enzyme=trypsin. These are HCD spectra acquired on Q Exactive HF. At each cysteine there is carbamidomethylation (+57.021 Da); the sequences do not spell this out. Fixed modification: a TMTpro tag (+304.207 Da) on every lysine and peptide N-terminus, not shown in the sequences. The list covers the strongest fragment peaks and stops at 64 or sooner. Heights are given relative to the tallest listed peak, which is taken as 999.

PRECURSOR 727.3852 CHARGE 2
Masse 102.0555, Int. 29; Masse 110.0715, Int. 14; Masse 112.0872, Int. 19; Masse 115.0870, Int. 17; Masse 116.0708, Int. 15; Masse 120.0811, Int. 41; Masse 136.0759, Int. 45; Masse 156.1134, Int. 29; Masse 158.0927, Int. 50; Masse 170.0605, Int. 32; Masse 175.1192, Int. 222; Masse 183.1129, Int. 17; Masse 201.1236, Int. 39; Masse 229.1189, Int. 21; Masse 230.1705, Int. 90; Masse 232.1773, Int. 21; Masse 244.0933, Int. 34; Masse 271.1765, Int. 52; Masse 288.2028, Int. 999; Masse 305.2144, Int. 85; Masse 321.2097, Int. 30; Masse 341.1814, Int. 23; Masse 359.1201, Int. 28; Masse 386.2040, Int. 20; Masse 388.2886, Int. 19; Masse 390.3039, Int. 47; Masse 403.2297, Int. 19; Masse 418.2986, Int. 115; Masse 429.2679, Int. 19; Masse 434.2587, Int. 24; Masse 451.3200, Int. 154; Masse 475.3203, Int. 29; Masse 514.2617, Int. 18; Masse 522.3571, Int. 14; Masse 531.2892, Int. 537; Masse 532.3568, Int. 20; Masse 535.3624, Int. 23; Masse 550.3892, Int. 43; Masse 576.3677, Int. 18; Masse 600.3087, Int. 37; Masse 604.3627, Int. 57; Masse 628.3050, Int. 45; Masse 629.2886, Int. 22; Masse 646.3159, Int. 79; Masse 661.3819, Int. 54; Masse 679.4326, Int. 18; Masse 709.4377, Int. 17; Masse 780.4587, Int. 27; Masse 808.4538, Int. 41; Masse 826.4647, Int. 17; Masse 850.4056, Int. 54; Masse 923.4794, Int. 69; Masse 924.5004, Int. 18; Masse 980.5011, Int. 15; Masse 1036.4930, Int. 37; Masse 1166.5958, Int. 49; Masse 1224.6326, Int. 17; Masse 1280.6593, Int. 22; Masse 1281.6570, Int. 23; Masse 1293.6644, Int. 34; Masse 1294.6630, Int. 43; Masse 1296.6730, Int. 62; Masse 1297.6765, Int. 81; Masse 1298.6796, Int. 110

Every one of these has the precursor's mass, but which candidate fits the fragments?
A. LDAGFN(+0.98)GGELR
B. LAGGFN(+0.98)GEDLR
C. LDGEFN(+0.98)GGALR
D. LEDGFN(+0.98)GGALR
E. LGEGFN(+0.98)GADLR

LGEGFN(+0.98)GADLR (E).

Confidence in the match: 0.99
Annotated peaks:
ion	m/z
immonium E	102.0555
immonium R-NH3	112.0872
immonium F	120.0811
y1-NH3	158.0927
y1	175.1192
int(DL-CO)	201.1236
int(DL)	229.1189
int(GEG)	244.0933
y2-NH3	271.1765
y2	288.2028
whole tag	305.2144
int(N(+0.98)GAD)	359.1201
y3-NH3	386.2040
a1	390.3039
y3	403.2297
b1	418.2986
b2	475.3203
y5-NH3	514.2617
y5	531.2892
a3	576.3677
b3	604.3627
y6-H2O	628.3050
y6-NH3	629.2886
y6	646.3159
b4	661.3819
a5	780.4587
b5	808.4538
y8	850.4056
b6	923.4794
b7	980.5011